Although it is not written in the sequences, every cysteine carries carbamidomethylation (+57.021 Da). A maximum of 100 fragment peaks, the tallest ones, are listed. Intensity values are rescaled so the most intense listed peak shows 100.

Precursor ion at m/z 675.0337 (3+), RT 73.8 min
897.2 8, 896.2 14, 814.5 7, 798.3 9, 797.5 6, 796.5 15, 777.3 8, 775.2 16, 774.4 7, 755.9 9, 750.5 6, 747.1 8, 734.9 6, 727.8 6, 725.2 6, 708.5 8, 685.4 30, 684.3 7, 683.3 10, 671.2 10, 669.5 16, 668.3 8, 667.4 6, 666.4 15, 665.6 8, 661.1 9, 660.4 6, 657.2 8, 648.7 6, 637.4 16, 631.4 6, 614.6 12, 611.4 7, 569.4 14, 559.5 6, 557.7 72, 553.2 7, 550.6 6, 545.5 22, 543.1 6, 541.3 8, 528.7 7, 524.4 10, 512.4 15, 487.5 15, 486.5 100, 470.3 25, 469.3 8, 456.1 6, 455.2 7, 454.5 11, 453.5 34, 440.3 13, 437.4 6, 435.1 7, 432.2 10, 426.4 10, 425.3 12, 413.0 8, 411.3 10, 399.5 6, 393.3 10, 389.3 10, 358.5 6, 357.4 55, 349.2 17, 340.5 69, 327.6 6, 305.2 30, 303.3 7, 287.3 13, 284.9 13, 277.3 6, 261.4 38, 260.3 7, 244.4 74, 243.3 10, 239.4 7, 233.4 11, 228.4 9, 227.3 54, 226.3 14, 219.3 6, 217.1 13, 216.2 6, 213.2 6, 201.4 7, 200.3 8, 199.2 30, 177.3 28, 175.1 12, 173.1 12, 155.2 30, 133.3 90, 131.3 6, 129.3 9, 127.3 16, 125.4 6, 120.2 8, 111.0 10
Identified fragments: 261.4 (y2), 389.3 (y3), 486.5 (y4), 685.4 (y6), 814.5 (y7), 614.6 (y10++), 671.2 (y11++), 244.4 (b2), 357.4 (b3), 470.3 (b4), 569.4 (b5), 541.3 (b9++), 129.3 (y1-H2O), 243.3 (y2-H2O), 226.3 (b2-H2O), 227.3 (b2-NH3), 453.5 (b4-NH3), 665.6 (b6-H2O), 666.4 (b6-NH3), 216.2 (a2), 557.7 (y9++ or y5), 796.5 (b7 or y7-H2O), 669.5 (prec-H2O+++), 358.5 (b3 13C), 454.5 (b4-NH3 13C), 487.5 (y4 13C), 667.4 (b6-NH3 13C)
Proposed peptides: {"DQLIVNLLK[Carbamyl]EEQAPQNK": "90%"}
Modifications: carbamylation on K9
Calculated monoisotopic mass: 2022.0746 Da
Mass error: +2.3 ppm
Bonds covered: 12 of 16
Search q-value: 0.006
Protein match: L-lactate dehydrogenase A chain (Ldha, P06151)
Protein positions: 6-22
Protein's organism: Mus musculus

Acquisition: Organism: Mus musculus. Experimental condition: material: retina; genotype: RhoP23H/WT heterozygous; health: retinitis pigmentosa model (autosomal dominant). Protease for the digest: trypsin. The instrument was Orbitrap Fusion Lumos, and the fragmentation method was HCD. Fragment masses are of low resolution, good to about 0.5 m/z.